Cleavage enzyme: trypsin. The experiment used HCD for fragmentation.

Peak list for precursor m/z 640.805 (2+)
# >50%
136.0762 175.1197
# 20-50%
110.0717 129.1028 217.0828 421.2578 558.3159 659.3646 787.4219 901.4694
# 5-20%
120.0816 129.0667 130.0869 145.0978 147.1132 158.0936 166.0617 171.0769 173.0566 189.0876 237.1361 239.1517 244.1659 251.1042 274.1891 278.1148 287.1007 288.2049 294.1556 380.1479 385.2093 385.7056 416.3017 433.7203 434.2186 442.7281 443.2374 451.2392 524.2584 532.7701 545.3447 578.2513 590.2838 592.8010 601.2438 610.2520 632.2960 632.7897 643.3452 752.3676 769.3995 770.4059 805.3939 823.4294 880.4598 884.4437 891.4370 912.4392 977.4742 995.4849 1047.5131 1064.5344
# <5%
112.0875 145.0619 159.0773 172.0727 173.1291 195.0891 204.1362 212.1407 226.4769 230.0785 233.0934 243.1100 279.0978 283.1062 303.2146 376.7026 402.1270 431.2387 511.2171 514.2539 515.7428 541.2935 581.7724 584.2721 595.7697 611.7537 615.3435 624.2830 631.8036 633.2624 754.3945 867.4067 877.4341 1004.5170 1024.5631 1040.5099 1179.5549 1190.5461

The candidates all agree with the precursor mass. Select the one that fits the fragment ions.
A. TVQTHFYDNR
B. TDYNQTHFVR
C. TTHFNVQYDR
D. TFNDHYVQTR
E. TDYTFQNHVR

Option B.

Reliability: 0.99
Annotated peaks: Imm-Y 136.0762, y1 175.1197, y5 659.3646, y7 901.4694, b2 217.0828, y4 558.3159, Imm-H 110.0717, y6 787.4219, y3 421.2578, y8 1064.5344, y2 274.1891, a2 189.0876, y7-17 884.4437, y6-17 770.4059, y8-17 1047.5131, y8^2 532.7701, y7^2 451.2392, int(YN) 278.1148, y8-17^2 524.2584, int(DY-28) 251.1042, y6-17^2 385.7056, Imm-F 120.0816, prec-17^2 632.2960, b3 380.1479, y9^2 590.2838, y1-17 158.0936, y6-18^2 385.2093, y7-17^2 442.7281, y4-17 541.2935, prec-18^2 631.8036, Imm-R-17 112.0875, int(DY) 279.0978, y9 1179.5549, y9-17^2 581.7724, int(NQ) 243.1100